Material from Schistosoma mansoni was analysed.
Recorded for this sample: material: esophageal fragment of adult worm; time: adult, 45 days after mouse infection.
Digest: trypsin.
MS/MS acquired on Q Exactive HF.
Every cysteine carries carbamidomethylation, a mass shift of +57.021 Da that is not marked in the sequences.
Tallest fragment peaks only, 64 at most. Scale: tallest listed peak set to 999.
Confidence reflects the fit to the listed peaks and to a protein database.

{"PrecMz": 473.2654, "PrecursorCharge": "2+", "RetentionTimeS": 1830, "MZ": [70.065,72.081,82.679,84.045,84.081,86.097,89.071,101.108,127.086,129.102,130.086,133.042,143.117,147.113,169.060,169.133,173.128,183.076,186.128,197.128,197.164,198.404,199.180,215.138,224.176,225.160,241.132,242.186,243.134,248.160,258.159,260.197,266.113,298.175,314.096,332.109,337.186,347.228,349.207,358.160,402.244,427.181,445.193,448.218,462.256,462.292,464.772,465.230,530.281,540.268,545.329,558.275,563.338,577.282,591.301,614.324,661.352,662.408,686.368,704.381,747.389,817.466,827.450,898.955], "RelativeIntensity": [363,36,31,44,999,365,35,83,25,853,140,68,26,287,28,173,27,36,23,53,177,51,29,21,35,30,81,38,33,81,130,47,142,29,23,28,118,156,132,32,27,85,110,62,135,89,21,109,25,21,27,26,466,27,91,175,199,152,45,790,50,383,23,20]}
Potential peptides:
* EGPVTLTTK, almost certain
Modifications: none
Elemental formula: C41H72N10O15
Error: -1.7 ppm
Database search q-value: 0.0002
Protein's organism: Schistosoma mansoni
Observed mass: 944.516 Da
Peak labels:
70.07,Imm-P
72.08,Imm-V
84.05,Imm-E-H2O
84.08,Imm-K-NH3
86.10,Imm-L/I
101.11,Imm-K
129.10,y1-H2O
130.09,y1-NH3
147.11,y1
169.06,b2-H2O
248.16,y2
266.11,b3-H2O
298.18,internal PVT
349.21,y3
462.29,y4
545.33,y5-H2O
563.34,y5
662.41,y6
Apparently also in the isolation window: KILEDSLK/2 at m/z 473.28, with b2 242.19, y2 260.20, y3 347.23, y4 462.26, y5 591.30, b6 686.37, y6 704.38, y7 817.47